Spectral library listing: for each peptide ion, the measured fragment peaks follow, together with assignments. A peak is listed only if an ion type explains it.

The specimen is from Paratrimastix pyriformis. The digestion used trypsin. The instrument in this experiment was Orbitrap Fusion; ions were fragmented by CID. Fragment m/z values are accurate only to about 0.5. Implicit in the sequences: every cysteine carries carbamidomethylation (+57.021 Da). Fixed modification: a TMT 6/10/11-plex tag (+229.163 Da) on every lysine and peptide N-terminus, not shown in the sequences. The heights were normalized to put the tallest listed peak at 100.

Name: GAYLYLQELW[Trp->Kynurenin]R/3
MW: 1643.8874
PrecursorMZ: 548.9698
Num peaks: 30
175.2 8 y1
359.4 17 y5-H2O^2
365.3 29 y2
366.2 5 y2+i
368.4 17 y5^2
399.4 41 b5^2
425.0 30 y6^2
455.9 100 b6^2
460.3 5 y3-H2O
478.3 43 y3
479.3 12 y3+i
506.5 18 y7^2
519.9 16 b7^2
521.3 13 b3
543.2 9 p-H2O^3
584.5 78 b8^2
607.3 53 y4
608.3 16 y4+i
634.3 54 b4
635.4 18 b4+i
641.1 42 b9^2
717.2 5 y5-H2O
718.3 6 y5-NH3
735.3 64 y5
736.4 35 y5+i
797.4 83 b5
798.6 45 b5+i
848.4 17 y6
849.5 7 y6+i
910.5 20 b6
Est. probability: 90%

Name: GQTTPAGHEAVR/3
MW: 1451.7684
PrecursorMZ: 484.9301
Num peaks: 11
334.7 10 y6^2
345.1 23 y3
418.7 18 y8^2
469.4 17 y9^2
479.0 100 p-H2O^3
554.9 26 b9^2
583.9 8 y11^2
611.3 14 y5
617.1 17 b4
668.3 9 y6
739.5 6 y7
Est. probability: 99%